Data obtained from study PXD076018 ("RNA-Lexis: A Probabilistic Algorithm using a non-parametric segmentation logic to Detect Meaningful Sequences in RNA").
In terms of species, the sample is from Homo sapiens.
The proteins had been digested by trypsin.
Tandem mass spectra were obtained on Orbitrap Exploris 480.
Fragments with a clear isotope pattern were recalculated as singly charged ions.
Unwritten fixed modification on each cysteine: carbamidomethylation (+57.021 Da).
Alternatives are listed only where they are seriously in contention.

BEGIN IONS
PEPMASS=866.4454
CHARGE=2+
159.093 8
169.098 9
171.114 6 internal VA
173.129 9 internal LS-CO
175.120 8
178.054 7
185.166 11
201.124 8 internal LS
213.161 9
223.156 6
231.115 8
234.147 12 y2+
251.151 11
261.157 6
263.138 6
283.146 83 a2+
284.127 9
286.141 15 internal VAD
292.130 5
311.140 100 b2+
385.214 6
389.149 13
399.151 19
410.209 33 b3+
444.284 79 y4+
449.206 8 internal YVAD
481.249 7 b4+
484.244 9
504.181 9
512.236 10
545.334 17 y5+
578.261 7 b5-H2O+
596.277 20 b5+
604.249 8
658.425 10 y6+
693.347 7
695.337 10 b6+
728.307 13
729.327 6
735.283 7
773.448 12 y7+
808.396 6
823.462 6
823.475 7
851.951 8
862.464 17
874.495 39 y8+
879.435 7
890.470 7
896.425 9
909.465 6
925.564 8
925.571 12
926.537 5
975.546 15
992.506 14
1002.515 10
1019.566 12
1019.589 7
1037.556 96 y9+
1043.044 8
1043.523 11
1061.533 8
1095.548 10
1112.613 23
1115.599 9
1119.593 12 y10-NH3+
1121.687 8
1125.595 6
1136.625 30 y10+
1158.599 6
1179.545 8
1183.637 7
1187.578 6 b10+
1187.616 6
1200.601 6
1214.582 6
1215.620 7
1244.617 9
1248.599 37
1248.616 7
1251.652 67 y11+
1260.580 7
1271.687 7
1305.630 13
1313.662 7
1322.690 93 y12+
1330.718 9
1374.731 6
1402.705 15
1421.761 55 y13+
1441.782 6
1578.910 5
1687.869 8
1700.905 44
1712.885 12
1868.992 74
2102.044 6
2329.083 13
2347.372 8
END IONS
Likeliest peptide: FYVADVYTDLTPLSK
Conf.: high
Elemental formula: C82H122N16O25
Mass error: -0.3 ppm
Cleavages seen: 11 of 14
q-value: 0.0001
Species: Homo sapiens
Neutral mass: 1730.876 Da
Order not fixed by the main ion series: F1-Y2, P12-L13, S14-K15